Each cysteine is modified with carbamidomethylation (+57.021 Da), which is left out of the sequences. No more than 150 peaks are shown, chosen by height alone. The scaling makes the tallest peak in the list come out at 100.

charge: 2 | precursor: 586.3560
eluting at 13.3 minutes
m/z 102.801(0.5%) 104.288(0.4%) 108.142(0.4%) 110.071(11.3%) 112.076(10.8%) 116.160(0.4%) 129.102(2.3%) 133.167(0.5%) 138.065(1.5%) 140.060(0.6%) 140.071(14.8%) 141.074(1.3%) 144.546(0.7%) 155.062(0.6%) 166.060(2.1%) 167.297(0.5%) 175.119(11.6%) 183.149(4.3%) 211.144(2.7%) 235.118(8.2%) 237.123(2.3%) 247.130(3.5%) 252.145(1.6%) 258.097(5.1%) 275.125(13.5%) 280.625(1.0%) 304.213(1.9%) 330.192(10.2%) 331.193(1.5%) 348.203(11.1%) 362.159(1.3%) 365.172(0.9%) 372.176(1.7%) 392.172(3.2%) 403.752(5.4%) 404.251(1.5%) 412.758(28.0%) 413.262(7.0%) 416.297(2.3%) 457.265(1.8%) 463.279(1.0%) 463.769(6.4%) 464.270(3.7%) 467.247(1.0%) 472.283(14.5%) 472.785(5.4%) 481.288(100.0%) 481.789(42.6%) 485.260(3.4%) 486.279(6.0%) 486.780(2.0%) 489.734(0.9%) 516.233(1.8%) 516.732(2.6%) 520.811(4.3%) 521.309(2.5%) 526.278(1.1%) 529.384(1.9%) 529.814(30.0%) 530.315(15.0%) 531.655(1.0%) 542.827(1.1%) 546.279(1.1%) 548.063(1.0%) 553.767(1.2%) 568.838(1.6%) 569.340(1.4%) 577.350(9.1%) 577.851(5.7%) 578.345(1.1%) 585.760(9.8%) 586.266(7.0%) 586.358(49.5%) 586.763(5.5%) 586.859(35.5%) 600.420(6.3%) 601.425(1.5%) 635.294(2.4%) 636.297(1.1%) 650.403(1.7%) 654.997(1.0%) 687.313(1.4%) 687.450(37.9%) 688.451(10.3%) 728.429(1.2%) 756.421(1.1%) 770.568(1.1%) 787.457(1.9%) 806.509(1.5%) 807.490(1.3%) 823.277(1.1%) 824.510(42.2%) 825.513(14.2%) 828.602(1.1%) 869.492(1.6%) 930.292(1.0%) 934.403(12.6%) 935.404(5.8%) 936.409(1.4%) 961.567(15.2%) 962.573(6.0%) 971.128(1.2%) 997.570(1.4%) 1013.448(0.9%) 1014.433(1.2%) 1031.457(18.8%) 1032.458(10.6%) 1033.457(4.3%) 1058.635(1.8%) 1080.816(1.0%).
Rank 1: LPHHSAILKR (99%)
Mods: none
Calculated monoisotopic mass: 1170.6986 Da
Mass error: -0.9 ppm
Explained intensity: 76%
Cleavages seen: 9 of 9
Observed mass: 1170.697 Da
Assigned peaks:
175.119,y(1)
416.297,y(3)
529.384,y(4)
600.420,y(5)
687.450,y(6)
824.510,y(7)
412.758,y(7)++
961.567,y(8)
481.288,y(8)++
529.814,y(9)++
211.144,b(2)
348.203,b(3)
485.260,b(4)
756.421,b(7)
869.492,b(8)
807.490,y(7)-NH3
403.752,y(7)-H2O++
472.283,y(8)-H2O++
520.811,y(9)-H2O++
330.192,b(3)-H2O
467.247,b(4)-H2O
183.149,a(2)
457.265,a(4)
577.350,p-H2O++
586.358,p++
235.118,int PH
247.130,int HH-CO
275.125,int HH
362.159,int HHS
372.176,int PHH
110.071,imm(H)
331.193,b(3)-H2O iso1
404.251,y(7)-H2O++ iso1
413.262,y(7)++ iso1
472.785,y(8)-H2O++ iso1
481.789,y(8)++ iso1
521.309,y(9)-H2O++ iso1
530.315,y(9)++ iso1
577.851,p-H2O++ iso1
586.859,p++ iso1
601.425,y(5) iso1
688.451,y(6) iso1
825.513,y(7) iso1
962.573,y(8) iso1

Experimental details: Conditions of this sample: run type: standard. Which fragmentation method? HCD. These are synthetic peptides, not a digest.